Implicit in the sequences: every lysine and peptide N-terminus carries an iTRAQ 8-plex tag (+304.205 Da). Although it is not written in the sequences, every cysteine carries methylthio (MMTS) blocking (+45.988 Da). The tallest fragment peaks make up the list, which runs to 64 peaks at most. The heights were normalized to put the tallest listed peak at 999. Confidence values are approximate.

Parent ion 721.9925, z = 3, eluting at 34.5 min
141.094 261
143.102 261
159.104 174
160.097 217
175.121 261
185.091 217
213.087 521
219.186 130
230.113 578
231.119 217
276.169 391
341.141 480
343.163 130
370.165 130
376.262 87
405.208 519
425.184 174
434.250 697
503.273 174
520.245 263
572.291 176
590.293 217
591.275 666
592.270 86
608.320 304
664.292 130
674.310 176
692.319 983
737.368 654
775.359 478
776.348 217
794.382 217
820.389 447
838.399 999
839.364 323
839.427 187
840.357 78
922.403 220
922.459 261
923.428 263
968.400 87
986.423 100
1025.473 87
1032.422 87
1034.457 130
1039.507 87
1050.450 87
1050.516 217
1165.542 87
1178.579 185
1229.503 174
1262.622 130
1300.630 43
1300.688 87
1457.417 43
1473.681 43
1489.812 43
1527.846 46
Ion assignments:
* 175.121 = y1
* 276.169 = y2
* 405.208 = y3
* 520.245 = y4
* 591.275 = y5
* 692.319 = y6
* 839.364 = y7
* 986.423 = y8
* 1229.503 = y10
* 434.250 = b1
* 608.320 = b3
* 737.368 = b4
* 838.399 = b5
* 674.310 = y6-H2O
* 775.359 = y7-CH4SO
* 968.400 = y8-H2O
* 503.273 = b2-H2O
* 820.389 = b5-H2O
* 185.091 = int. PD-CO
* 213.087 = int. PD
Possible sequences:
#1 ESSETPDQFM[Oxidation]TADETR	firm, 99%
Molecular formula: C81[13C]7H138N23[15N]O37S | Calculated monoisotopic mass: 2162.9581 Da | Intensity explained: 57% | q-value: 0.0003 | Protein: CD44 antigen (CD44, P16070) | Position in protein: 716-731 | Neutral mass: 2162.956 Da | Order not fixed by the main ion series: D7-Q8

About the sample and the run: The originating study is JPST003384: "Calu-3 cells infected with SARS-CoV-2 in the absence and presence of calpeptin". Organism(s): Homo sapiens. Cell lysate proteins digested and fractionated (apparently cation exchange, CEX fractions); 85 min LC gradient on a TripleTOF 5600. The sample: strain: Calu-3; material: cells. The proteins had been digested by trypsin. Measurements were performed with TripleTOF 5600 as the instrument.